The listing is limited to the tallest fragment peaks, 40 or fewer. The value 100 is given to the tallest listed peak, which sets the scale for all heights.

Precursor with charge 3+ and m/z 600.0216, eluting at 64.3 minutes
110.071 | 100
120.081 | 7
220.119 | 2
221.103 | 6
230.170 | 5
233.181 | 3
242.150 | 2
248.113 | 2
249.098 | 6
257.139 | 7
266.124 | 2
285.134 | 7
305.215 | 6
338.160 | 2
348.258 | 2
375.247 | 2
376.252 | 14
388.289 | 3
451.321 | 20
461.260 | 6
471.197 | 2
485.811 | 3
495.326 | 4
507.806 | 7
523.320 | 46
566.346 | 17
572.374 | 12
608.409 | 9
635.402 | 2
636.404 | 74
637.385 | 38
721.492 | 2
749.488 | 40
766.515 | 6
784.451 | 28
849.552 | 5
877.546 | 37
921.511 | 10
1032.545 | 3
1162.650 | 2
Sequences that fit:
* (tmtpro)-AFIIQHFADK(tmtpro) 0.99
Modified residues: a TMTpro tag on the N-terminus and a TMTpro tag on K10
Chemical formula: C73[13C]14H134N16[15N]4O20
Theoretical neutral mass: 1797.0434 Da
Matched intensity: 90%
Backbone bonds with an ion: 9 of 9
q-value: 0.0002
Species: Homo sapiens
Peak assignments: [(110.071, "imm(H)"), (120.081, "imm(F)"), (242.150, "int. IQ"), (257.139, "int. HF-28"), (266.124, "int. QH"), (285.134, "int. HF"), (305.215, "whole tag"), (348.258, "a(1)"), (376.252, "b(1)"), (451.321, "y(1)"), (461.260, "y(5)(2+)"), (471.197, "int. HFAD"), (495.326, "a(2)"), (507.806, "b(6)(2+)"), (523.320, "b(2)"), (566.346, "y(2)"), (608.409, "a(3)"), (636.404, "b(3)"), (637.385, "y(3)"), (721.492, "a(4)"), (749.488, "b(4)"), (784.451, "y(4)"), (849.552, "a(5)"), (877.546, "b(5)"), (921.511, "y(5)"), (1032.545, "y(6)-17"), (1162.650, "y(7)")]

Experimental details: Organism of origin: Homo sapiens. Sample conditions: material: cells. The digestion used trypsin. Peptides were fragmented with HCD.